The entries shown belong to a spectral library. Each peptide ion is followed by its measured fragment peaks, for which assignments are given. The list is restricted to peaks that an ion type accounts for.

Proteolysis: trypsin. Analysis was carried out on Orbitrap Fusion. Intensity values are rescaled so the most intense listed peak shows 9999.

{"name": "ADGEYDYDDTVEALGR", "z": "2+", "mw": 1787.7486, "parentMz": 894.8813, "mass_to_charge": [159.076, 175.118, 187.071, 232.140, 244.091, 302.099, 345.139, 345.225, 350.134, 373.135, 416.261, 545.306, 644.377, 651.225, 745.417, 860.442, 975.471, 1138.534, 1253.560, 1416.630], "relInt": [1092, 2181, 3358, 3392, 2594, 2032, 2345, 1977, 1638, 3668, 4042, 5200, 2426, 1453, 3468, 4448, 8937, 8667, 9999, 6094], "ann": ["a2+", "y1+", "b2+", "y2+", "b3+", "DGE internal", "a4+", "y3+", "GEY internal", "b4+", "y4+", "y5+", "y6+", "b6+", "y7+", "y8+", "y9+", "y10+", "y11+", "y12+"]}
P(correct): 0.99

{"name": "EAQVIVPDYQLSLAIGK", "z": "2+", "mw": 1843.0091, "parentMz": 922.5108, "mass_to_charge": [185.164, 200.102, 200.139, 204.133, 213.159, 228.133, 299.172, 311.135, 329.145, 388.255, 410.203, 428.214, 513.303, 523.285, 541.298, 588.369, 617.292, 623.337, 640.363, 992.575, 1204.653, 1303.722, 1416.803], "relInt": [662, 310, 337, 533, 843, 410, 418, 1898, 2910, 318, 1782, 3288, 476, 687, 2780, 470, 406, 363, 796, 543, 9999, 3596, 1817], "ann": ["VI-CO internal", "AQ internal", "QV-CO internal", "y2+", "VI internal", "QV internal", "AQV internal", "b3-H2O+", "b3+", "y4+", "b4-H2O+", "b4+", "a5+", "b5-H2O+", "b5+", "y6+", "PDYQL internal", "b6-NH3+", "b6+", "y9+", "y11+", "y12+", "y13+"]}
P(correct): 0.99

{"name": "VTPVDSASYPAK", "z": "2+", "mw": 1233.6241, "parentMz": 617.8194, "mass_to_charge": [129.102, 130.086, 136.075, 147.113, 169.133, 173.128, 197.128, 201.123, 218.149, 280.164, 312.155, 315.202, 399.188, 470.224, 478.265, 508.756, 517.761, 557.258, 565.298, 568.284, 608.814, 609.310, 636.332, 723.365, 820.374, 838.391, 937.458, 1034.510], "relInt": [285, 102, 192, 350, 2563, 1697, 1534, 1360, 163, 136, 736, 1587, 191, 152, 295, 393, 9999, 154, 501, 534, 257, 285, 370, 948, 106, 4841, 1246, 2844], "ann": ["y1-H2O+", "y1-NH3+", "imm Y", "y1+", "PV-CO internal", "a2+", "PV internal", "b2+", "y2+", "b3-H2O+", "PVD internal", "y3+", "PVDS internal", "PVDSA internal", "y4+", "y10-H2O++", "y10++", "PVDSAS internal", "y5+", "y11++", "parent-H2O++", "parent-NH3++", "y6+", "y7+", "y8-H2O+", "y8+", "y9+", "y10+"]}
P(correct): 0.99

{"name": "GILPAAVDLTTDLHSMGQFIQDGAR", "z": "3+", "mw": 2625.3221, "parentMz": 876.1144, "mass_to_charge": [169.096, 171.112, 175.119, 240.133, 284.196, 303.177, 339.203, 418.203, 452.285, 454.230, 523.324, 546.263, 567.318, 659.343, 673.817, 730.362, 781.719, 806.419, 819.412, 838.400, 888.918, 889.423, 934.475, 945.465, 991.495, 993.974, 994.467, 1002.975, 1044.005, 1052.508, 1088.027, 1122.539, 1123.545, 1163.072, 1172.073, 1209.565, 1346.625, 1459.713, 1675.798], "relInt": [1425, 1856, 456, 2292, 1397, 2459, 1271, 489, 477, 1333, 356, 909, 381, 1160, 902, 1604, 5289, 1069, 936, 781, 1443, 1786, 830, 1875, 2239, 487, 904, 4695, 458, 2877, 3343, 1249, 3079, 1158, 9999, 3182, 1736, 683, 355], "ann": ["PA internal", "b2+", "y1+", "PAA internal", "b3+", "y3+", "PAAV internal", "y4+", "b5+", "PAAVD internal", "b6+", "y5+", "PAAVDL internal", "y6+", "y12++", "y13++", "y22+++", "y7+", "y23+++", "y15++", "y16++", "y16++ isotope", "y8+", "y17++", "y9+", "y18-H2O++", "y18-NH3++", "y18++", "y19-NH3++", "y19++", "y20++", "y10+", "y21++", "y22-H2O++", "y22++", "y11+", "y12+", "y13+", "y15+"]}
P(correct): 0.99